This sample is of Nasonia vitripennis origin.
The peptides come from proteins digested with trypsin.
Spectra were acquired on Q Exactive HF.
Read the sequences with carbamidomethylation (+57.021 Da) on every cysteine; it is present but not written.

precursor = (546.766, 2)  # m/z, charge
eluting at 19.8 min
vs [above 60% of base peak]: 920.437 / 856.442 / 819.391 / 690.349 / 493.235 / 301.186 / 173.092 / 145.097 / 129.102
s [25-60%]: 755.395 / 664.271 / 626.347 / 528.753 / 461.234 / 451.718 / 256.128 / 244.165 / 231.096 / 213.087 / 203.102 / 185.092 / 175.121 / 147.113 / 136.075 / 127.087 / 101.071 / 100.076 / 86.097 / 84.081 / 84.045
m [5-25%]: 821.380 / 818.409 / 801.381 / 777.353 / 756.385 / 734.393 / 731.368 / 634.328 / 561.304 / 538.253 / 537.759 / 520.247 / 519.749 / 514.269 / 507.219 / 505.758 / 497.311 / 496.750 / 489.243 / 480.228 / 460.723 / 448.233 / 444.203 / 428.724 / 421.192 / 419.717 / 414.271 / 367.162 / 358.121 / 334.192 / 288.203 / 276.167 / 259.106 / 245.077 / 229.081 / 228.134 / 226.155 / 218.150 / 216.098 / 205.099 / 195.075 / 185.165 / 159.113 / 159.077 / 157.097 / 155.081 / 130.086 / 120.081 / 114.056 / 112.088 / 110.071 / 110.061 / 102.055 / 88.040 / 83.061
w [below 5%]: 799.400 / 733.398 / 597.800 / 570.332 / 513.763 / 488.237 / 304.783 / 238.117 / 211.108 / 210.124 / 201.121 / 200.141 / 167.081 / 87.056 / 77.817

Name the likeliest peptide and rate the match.
ATTEEM[Oxidation]IGPK (almost certain, 99%)

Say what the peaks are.
immonium E-18 at 84.045, immonium K-17 at 84.081, immonium L/I at 86.097, immonium E at 102.055, y1-18 at 129.102, y1-17 at 130.086, a2 at 145.097, y1 at 147.113, b2-18 at 155.081, b2 at 173.092, int. TT-18 at 185.092, int. TT at 203.102, int. TE-18 at 213.087, y2-18 at 226.155, int. TE at 231.096, y2 at 244.165, b3-18 at 256.128, y3 at 301.186, y4 at 414.271, y8-64^2 at 428.724, y8-18^2 at 451.718, y8^2 at 460.723, y5-64 at 497.311, prec-18^2 at 537.759, prec-17^2 at 538.253, y5 at 561.304, y6-64 at 626.347, y6 at 690.349, y7-64 at 755.395, y7-18 at 801.381, y7 at 819.391, y8-64 at 856.442, y8 at 920.437